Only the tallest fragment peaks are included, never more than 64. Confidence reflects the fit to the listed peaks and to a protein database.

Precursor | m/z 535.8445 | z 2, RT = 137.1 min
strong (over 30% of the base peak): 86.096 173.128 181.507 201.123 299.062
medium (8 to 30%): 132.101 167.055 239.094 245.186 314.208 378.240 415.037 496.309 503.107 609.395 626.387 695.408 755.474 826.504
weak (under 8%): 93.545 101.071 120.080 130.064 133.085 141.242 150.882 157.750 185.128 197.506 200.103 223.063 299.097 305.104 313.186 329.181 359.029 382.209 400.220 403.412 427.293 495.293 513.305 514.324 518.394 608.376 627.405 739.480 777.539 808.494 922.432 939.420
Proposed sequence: TVLLSLQALL (50%) or TVLLSIQALL (50%)
Mass alone cannot separate the I and L versions.
Measured neutral mass: 1069.674 Da
What each peak is (best match):
  86.10 immonium L/I
  101.07 immonium Q
  132.10 y1
  173.13 a2
  201.12 b2
  245.19 y2
  313.19 int. LQA
  314.21 b3
  329.18 int. SLQ
  400.22 int. SLQA
  427.29 b4
  496.31 b5-H2O
  514.32 b5
  609.40 b6-H2O
  626.39 y6-H2O
  627.41 b6
  739.48 y7-H2O
  755.47 b7
  808.49 b8-H2O
  826.50 b8

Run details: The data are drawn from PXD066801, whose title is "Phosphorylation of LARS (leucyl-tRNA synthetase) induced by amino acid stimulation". The sample comes from Homo sapiens. The protein sample was treated with trypsin for digestion. The instrument in this experiment was Orbitrap Eclipse.